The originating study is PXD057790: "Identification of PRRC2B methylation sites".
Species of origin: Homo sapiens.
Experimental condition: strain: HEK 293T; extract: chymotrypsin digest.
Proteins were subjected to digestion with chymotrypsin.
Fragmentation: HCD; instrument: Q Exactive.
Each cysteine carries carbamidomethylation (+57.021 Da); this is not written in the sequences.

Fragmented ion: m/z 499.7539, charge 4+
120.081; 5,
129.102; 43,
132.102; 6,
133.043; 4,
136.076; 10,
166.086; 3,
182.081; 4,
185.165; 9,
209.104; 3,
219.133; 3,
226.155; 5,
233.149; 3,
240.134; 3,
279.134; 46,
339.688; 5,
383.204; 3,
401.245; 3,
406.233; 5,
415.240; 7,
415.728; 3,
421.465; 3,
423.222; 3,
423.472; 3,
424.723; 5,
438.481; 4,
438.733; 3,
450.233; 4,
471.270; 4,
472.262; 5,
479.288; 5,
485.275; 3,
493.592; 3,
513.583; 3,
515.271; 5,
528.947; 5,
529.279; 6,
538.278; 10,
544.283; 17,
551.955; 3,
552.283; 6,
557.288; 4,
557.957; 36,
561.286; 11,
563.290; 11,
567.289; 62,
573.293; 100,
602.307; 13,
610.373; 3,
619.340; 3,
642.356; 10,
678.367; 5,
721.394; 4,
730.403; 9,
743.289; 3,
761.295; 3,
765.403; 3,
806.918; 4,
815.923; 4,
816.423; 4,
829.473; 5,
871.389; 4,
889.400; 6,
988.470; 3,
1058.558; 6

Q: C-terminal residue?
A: It is tyrosine (Y).

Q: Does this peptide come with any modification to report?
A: No.

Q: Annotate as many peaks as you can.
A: {"182.081": "y(1)", "279.134": "y(2)", "471.270": "b(5)", "602.307": "b(6)", "730.403": "b(7)", "829.473": "b(8)", "415.240": "b(8)++", "479.288": "b(9)++", "472.262": "b(13)+++", "515.271": "b(14)+++", "815.923": "b(15)++", "544.283": "b(15)+++", "573.293": "b(16)+++", "120.081": "b(2)-NH3++", "406.233": "b(8)-H2O++", "806.918": "b(15)-H2O++", "136.076": "imm. Y", "816.423": "b(15)++ 13C"}

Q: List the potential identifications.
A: RVTGGMKVKADRDESSPY
Assignment confidence: confident

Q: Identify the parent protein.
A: Small ribosomal subunit protein uS11 (RPS14, P62263), residues 55 to 72.

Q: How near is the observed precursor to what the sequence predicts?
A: Since the calculated m/z is 499.7534, the error works out to +1.1 ppm.

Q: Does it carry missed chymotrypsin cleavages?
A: None present.